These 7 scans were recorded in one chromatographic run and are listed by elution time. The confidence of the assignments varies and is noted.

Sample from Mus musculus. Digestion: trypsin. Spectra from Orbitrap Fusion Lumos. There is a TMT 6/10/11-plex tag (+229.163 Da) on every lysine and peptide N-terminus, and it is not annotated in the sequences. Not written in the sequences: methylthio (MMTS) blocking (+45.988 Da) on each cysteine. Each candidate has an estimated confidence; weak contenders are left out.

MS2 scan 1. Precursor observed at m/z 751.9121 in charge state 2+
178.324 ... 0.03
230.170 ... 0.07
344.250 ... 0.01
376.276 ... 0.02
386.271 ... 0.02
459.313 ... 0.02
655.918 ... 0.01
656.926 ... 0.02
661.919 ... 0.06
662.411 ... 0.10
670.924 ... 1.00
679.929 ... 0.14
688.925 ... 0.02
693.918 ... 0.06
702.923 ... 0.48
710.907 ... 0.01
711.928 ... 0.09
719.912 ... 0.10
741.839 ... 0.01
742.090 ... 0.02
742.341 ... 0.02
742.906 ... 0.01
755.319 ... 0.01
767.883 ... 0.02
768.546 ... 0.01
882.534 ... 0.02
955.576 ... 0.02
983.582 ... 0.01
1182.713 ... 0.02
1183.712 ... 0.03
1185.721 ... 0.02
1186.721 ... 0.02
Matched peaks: intact tag (230.170), y1 (376.276), b1 (386.271), y2-64 (459.313), parent-98^2+ (702.923), parent-64^2+ (719.912), parent-18^2+ (742.906), b7-98 (882.534)
Sequence: RGS[+79.9663]LLGSM[+15.9949]K
Match probability: 50%
Competing matches: RGSLLGS[+79.9663]M[+15.9949]K 40%
Source protein: Junctophilin-1 (Jph1, Q9ET80) | Organism: Mus musculus

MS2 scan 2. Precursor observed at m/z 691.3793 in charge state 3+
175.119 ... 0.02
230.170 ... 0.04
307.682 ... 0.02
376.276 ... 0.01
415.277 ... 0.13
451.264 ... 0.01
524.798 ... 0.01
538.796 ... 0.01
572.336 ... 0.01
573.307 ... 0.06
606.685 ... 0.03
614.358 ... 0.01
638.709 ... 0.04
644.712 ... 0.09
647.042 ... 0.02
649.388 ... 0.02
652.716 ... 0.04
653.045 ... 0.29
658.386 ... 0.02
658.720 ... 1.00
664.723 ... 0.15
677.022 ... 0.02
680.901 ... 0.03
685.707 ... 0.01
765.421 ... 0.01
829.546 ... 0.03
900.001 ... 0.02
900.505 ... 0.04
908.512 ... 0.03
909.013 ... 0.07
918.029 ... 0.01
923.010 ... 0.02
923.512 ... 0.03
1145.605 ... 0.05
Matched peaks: y1 (175.119), intact tag (230.170), b3^2+ (307.682), y5^2+ (415.277), b7^2+ (538.796), b8-98^2+ (573.307), b3 (614.358), parent-98^3+ (658.720), y10-98^2+ (680.901), parent-17^3+ (685.707), b5-17 (765.421), y5 (829.546), b8-98 (1145.605)
Sequence: NNRPAFFS[+79.9663]PSLKR
Match probability: 90%
Calculated monoisotopic mass: 2071.1134 Da | Share of listed intensity explained: 59%

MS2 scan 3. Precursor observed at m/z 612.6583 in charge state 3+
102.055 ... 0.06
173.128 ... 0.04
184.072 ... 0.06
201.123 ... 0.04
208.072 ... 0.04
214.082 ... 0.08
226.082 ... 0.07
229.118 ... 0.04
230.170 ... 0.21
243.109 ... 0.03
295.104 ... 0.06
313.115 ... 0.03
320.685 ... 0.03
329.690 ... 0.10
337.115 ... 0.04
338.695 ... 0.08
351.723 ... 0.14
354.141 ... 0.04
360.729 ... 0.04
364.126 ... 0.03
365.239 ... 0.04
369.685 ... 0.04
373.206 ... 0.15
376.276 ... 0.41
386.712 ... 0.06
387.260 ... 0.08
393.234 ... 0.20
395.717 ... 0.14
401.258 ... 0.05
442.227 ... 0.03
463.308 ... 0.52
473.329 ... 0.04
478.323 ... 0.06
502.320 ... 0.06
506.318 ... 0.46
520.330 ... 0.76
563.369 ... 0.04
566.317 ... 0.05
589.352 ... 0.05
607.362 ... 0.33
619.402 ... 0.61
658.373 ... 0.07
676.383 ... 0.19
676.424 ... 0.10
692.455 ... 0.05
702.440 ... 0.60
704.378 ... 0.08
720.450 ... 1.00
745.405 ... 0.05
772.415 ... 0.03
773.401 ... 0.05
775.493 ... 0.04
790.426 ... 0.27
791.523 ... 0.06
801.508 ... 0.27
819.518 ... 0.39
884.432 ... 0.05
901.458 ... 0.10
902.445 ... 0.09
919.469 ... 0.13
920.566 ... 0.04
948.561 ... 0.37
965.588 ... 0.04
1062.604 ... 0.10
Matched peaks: E immonium (102.055), internal TV-28 (173.128), internal TV (201.123), internal VE (229.118), intact tag (230.170), y5-98^2+ (338.695), a1 (365.239), y1 (376.276), b1 (393.234), y6-98^2+ (395.717), y2 (463.308), a2 (478.323), y3-18 (502.320), b2 (506.318), y3 (520.330), y4-18 (589.352), y4 (607.362), b3 (619.402), y5-98 (676.383), a4 (692.455), b4-18 (702.440), b4 (720.450), y6-98 (790.426), a5 (791.523), b5-18 (801.508), b5 (819.518), y7-98 (919.469), a6 (920.566), b6 (948.561), b7 (1062.604)
Sequence: YILTVENS[+79.9663]SGSK
Match probability: 98%
Calculated monoisotopic mass: 1834.9483 Da | Share of listed intensity explained: 79% | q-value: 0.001 | Source protein: Titin (Ttn, A2ASS6) | Organism: Mus musculus

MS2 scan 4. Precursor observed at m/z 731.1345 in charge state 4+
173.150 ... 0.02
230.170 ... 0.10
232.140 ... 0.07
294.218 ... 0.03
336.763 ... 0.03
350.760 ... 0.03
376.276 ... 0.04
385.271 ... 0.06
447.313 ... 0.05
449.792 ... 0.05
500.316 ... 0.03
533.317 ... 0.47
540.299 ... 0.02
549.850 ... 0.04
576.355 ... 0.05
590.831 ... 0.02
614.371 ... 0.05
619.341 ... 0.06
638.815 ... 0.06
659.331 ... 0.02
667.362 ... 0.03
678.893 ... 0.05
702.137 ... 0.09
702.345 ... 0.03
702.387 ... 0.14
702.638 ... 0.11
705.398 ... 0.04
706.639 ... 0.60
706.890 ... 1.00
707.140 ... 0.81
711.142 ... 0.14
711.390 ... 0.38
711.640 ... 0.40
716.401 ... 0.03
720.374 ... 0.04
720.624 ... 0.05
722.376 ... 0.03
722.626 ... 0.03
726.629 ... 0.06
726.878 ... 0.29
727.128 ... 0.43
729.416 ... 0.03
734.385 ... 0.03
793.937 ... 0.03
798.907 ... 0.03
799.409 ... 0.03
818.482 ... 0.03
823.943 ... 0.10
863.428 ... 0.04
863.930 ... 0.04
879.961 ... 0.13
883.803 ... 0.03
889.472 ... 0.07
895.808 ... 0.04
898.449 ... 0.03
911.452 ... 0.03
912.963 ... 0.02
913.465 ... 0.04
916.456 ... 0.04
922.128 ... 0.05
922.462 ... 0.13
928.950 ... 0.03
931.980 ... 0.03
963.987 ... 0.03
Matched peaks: intact tag (230.170), y1 (376.276), y2 (447.313), y3 (576.355), b6^2+ (638.815), y9^2+ (667.362), y4 (705.398), parent-98^4+ (706.639), parent-98^4+ isotope (706.890), parent-98^4+ 2nd isotope (707.140), parent-18^4+ (726.629), parent-17^4+ (726.878), parent-17^4+ isotope (727.128), y5 (818.482)
Sequence: TKY[+79.9663]ETDAIQRTEELEEAK
Match probability: 80%
Competing matches: TKYET[+79.9663]DAIQRTEELEEAK 5%; none of these 15%

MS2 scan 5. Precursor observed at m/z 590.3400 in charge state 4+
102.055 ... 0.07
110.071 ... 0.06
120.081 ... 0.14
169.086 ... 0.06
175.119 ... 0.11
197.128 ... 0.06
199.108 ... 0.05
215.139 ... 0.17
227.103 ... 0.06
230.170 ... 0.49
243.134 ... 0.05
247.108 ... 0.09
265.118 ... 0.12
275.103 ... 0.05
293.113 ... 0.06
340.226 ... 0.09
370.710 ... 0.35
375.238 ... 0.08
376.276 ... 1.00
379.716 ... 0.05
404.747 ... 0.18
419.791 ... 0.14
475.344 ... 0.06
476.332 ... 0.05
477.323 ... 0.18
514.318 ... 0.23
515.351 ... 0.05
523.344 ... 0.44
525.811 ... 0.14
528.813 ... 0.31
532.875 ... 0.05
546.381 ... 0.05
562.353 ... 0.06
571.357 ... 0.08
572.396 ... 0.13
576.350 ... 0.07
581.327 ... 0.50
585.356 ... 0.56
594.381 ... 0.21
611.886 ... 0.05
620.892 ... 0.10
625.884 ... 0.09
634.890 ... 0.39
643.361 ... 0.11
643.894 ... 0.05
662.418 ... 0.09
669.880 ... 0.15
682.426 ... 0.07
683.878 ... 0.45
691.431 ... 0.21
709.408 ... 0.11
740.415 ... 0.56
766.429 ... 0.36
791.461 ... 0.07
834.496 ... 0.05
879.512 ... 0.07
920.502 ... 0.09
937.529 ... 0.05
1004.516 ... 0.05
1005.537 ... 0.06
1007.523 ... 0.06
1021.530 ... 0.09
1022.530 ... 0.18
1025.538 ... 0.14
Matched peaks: F immonium (120.081), intact tag (230.170), y1 (376.276), y2 (523.344), b6-98^2+ (528.813), b7-98^2+ (585.356), y3 (594.381), b8-98^2+ (634.890), b8^2+ (683.878), b9-98^2+ (691.431), y4 (709.408), b9^2+ (740.415), y5 (766.429), y6 (879.512)
Sequence: AKNQSS[+79.9663]LVLIGDAFK
Match probability: 50%
Competing matches: AKNQS[+79.9663]SLVLIGDAFK 45%
Source protein: Myomesin 2 (Myom2, Q14BI5) | Organism: Mus musculus

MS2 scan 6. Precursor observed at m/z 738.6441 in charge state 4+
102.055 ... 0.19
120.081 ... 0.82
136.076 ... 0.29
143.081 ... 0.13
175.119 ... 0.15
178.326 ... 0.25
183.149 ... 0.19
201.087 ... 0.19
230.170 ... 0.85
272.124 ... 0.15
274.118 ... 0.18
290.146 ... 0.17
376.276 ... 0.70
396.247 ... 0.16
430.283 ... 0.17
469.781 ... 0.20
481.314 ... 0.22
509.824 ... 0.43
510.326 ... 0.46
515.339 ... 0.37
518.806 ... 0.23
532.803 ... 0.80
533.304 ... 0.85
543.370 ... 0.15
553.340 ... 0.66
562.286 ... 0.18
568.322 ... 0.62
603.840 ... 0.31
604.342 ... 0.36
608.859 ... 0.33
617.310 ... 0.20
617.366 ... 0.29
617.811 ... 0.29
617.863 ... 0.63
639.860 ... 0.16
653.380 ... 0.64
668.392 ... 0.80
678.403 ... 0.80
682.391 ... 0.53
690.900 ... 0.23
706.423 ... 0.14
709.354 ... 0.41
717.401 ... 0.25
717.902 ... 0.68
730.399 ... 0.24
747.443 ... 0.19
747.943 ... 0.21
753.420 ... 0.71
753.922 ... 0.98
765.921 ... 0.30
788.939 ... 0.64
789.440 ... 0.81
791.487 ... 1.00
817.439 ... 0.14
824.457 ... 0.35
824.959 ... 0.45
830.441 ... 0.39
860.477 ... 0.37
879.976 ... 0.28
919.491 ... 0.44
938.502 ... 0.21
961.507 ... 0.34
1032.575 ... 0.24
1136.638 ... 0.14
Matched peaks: E immonium (102.055), F immonium (120.081), Y immonium (136.076), intact tag (230.170), internal AAE (272.124), y1 (376.276), y6^2+ (481.314), y7^2+ (509.824), y7^2+ isotope (510.326), b3 (515.339), y8^2+ (553.340), y9-18^2+ (608.859), y9^2+ (617.863), y10^2+ (653.380), b4 (678.403), y11^2+ (717.902), y12^2+ (753.420), y12^2+ isotope (753.922), y13^2+ (788.939), y13^2+ isotope (789.440), b5 (791.487), y14^2+ (824.457), y14^2+ isotope (824.959)
Sequence: TLAYLFS[+79.9663]GAAAAAEAESGGGGGKK
Match probability: 99%
Calculated monoisotopic mass: 2950.5410 Da | Share of listed intensity explained: 52% | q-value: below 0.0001 | Source protein: Myosin-1 (Myh1, Q5SX40) | Organism: Mus musculus

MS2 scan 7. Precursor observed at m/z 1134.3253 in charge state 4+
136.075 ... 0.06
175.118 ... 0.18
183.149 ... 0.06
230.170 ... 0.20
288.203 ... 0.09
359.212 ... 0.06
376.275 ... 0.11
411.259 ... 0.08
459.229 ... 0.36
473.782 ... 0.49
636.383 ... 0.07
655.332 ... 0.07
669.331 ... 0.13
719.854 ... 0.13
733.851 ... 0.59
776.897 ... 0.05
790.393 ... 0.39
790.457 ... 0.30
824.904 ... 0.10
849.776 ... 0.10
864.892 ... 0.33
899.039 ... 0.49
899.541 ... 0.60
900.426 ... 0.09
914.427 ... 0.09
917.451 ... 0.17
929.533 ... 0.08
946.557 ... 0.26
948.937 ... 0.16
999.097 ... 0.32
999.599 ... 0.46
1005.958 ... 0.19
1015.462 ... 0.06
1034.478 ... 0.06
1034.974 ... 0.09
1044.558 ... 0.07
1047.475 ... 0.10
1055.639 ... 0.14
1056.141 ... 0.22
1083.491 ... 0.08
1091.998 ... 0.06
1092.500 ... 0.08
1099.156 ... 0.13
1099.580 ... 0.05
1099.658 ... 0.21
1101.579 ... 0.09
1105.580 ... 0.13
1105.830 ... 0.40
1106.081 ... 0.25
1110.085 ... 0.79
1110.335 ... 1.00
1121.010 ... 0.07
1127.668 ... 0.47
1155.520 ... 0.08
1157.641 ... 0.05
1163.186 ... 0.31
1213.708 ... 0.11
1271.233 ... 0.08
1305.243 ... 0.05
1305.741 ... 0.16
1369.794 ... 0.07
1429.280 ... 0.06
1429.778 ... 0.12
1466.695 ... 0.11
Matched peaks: Y immonium (136.075), y1 (175.118), intact tag (230.170), y2 (288.203), b1 (359.212), internal ITVP (411.259), b6^2+ (459.229), y9^2+ (473.782), y6 (636.383), b10^2+ (669.331), b11^2+ (733.851), b12^2+ (790.393), y8 (790.457), b13^2+ (864.892), y17^2+ (899.039), y17^2+ isotope (899.541), b6-17 (900.426), b14^2+ (914.427), b6 (917.451), y9-17 (929.533), y9 (946.557), b15-98^2+ (948.937), y19^2+ (999.097), y19^2+ isotope (999.599), b16-98^2+ (1005.958), y10-17 (1044.558), y20^2+ (1055.639), y20^2+ isotope (1056.141), b18-98^2+ (1091.998), b18-98^2+ isotope (1092.500), y21^2+ (1099.156), y21^2+ isotope (1099.658), y22^2+ (1127.668), y11-17 (1157.641), y23^2+ (1163.186), y24^2+ (1213.708), y26-98^2+ (1305.243), y26-98^2+ isotope (1305.741), y13-17 (1369.794), y28-98^2+ (1429.280), y28-98^2+ isotope (1429.778), b11 (1466.695)
Sequence: EASREDVGTYELCVS[+79.9663]NTAGSITVPITVIVLDRPGPPGPIR
Match probability: 95%
Calculated monoisotopic mass: 4533.2851 Da | Share of listed intensity explained: 69% | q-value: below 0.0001 | Source protein: Titin (Ttn, A2ASS6) | Organism: Mus musculus